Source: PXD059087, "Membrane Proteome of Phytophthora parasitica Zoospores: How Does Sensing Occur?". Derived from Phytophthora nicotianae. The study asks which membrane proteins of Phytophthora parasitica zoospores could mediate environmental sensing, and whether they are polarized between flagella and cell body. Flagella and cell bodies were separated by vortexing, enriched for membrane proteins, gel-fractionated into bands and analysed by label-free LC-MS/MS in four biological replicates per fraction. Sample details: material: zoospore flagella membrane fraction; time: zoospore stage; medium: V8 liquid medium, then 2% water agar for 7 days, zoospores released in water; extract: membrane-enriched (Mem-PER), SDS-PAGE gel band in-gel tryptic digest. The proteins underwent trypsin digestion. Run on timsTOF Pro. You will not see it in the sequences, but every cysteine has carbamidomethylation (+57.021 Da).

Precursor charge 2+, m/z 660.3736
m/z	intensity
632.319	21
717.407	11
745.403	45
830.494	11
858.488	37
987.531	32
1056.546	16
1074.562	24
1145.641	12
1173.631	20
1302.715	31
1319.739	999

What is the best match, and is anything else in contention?
RAEFQIIESVK [secure]

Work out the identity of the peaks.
{"b(5)": 632.319, "a(6)": 717.407, "b(6)": 745.403, "a(7)": 830.494, "b(7)": 858.488, "b(8)": 987.531, "b(9)-H2O": 1056.546, "b(9)": 1074.562, "a(10)": 1145.641, "b(10)": 1173.631, "precursor": 1319.739}

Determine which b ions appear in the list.
b5, b6, b7, b8, b9 and b10.